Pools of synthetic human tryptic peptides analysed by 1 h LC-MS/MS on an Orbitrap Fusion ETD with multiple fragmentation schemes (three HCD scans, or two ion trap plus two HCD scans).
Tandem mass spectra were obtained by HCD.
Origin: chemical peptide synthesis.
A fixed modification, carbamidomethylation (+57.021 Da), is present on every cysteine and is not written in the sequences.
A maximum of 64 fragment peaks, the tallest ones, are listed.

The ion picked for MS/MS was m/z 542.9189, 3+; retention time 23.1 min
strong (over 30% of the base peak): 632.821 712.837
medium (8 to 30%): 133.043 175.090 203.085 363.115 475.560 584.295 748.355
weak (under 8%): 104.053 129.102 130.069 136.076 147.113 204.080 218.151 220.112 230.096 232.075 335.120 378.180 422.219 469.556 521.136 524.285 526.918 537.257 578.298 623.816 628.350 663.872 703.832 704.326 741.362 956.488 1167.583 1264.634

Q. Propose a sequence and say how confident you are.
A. MACPPNSKYSLCAK - 0.99

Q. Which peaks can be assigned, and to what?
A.
ion	m/z
immonium M	104.053
y1-18	129.102
immonium C(cam)	133.043
immonium Y	136.076
y1	147.113
a2	175.090
b2	203.085
int. AC-28	204.080
y2	218.151
int. AC	232.075
a3	335.120
b3	363.115
y3	378.180
y11^3	422.219
y12^3	475.560
int. PPNSK	524.285
y5	578.298
y10^2	584.295
y11-18^2	623.816
y11^2	632.821
y12-18^2	703.832
y12-17^2	704.326
y12^2	712.837
y6	741.362
y13^2	748.355
y8	956.488
y10	1167.583
y11	1264.634